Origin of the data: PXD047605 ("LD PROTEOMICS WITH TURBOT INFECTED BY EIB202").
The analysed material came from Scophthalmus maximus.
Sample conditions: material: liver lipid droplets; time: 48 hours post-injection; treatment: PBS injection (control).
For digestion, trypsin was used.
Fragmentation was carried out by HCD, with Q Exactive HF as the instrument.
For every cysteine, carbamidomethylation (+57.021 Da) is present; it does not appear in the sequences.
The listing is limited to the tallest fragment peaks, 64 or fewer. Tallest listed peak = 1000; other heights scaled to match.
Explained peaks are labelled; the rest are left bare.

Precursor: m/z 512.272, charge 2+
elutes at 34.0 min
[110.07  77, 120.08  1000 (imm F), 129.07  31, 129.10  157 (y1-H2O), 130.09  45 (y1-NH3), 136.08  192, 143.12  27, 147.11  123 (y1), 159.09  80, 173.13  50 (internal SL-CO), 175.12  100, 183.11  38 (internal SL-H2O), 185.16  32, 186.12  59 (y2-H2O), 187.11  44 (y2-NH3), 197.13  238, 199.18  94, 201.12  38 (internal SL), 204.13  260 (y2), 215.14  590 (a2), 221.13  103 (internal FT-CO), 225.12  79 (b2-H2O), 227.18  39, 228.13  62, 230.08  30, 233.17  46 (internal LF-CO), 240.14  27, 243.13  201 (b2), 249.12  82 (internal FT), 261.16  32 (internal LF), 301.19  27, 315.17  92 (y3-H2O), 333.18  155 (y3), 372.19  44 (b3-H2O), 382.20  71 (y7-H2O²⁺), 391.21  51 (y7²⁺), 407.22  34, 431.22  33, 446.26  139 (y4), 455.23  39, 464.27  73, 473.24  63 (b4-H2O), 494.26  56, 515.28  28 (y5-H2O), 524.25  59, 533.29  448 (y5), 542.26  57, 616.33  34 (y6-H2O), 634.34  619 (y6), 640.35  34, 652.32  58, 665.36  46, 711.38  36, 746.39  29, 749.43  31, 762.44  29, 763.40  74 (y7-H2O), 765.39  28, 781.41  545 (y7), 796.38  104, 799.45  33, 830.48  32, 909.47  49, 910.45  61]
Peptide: ELFTSLEGK, 0.99
Chemical formula: C46H74N10O16; Calculated monoisotopic mass: 1022.5284 Da; Explained intensity: 73%; Backbone bonds with an ion: 7 of 8